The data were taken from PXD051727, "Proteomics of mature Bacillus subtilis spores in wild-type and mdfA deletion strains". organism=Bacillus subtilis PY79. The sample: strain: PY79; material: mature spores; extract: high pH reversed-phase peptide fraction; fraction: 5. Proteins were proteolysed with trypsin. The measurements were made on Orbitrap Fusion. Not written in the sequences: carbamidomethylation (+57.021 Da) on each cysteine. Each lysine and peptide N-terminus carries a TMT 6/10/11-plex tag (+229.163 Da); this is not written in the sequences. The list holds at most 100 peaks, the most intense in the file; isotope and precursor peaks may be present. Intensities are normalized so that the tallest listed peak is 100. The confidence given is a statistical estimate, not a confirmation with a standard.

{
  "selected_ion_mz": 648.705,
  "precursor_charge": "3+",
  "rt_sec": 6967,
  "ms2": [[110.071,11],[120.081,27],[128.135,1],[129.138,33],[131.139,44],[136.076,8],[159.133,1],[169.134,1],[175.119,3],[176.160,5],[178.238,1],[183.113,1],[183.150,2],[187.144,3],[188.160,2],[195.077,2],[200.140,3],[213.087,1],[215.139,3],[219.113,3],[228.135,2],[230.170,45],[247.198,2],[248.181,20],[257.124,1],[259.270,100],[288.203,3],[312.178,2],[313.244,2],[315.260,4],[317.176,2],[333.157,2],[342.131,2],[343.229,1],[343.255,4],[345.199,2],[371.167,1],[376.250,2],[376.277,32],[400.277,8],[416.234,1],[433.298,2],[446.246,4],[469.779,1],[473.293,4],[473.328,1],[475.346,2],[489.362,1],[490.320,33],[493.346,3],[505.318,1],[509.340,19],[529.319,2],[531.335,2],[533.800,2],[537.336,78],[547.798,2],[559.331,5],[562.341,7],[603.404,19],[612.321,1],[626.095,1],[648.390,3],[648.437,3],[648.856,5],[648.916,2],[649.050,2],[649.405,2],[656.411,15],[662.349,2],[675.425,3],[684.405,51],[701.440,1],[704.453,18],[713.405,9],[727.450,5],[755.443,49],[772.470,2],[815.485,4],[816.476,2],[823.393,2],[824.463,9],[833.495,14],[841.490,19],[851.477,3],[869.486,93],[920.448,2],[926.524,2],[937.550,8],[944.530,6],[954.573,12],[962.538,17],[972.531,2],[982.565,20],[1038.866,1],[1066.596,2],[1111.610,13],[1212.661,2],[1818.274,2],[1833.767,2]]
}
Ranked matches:
1. IGHFANIEETLNK, probability 0.99
PTMs: only the fixed ones
Chemical formula: C82[13C]8H144N20[15N]2O25
Calculated monoisotopic mass: 1943.0882 Da
Intensity explained: 73%
Cleavages seen: 12 of 12
Protein match: Septum site-determining protein DivIVA (divIVA, P71021)
Position in protein: 57-69
Peak annotations: {"110.071": "immonium H", "120.081": "immonium F", "128.135": "reporter", "129.138": "reporter", "131.139": "reporter", "187.144": "int TL-CO", "200.140": "int NI-CO", "215.139": "int TL", "219.113": "int FA", "228.135": "int NI", "230.170": "intact tag", "315.260": "a1", "333.157": "int FAN", "343.255": "b1", "376.277": "y1", "400.277": "b2", "473.293": "y2-NH3", "490.320": "y2", "509.340": "a3", "537.336": "b3", "547.798": "b8-NH3²⁺", "603.404": "y3", "612.321": "b9-NH3²⁺", "656.411": "a4", "662.349": "b10-H2O²⁺", "684.405": "b4", "704.453": "y4", "727.450": "a5", "755.443": "b5", "815.485": "y5-H2O", "816.476": "y5-NH3", "833.495": "y5", "841.490": "a6", "851.477": "b6-H2O", "869.486": "b6", "944.530": "y6-H2O", "954.573": "a7", "962.538": "y6", "982.565": "b7", "1111.610": "b8"}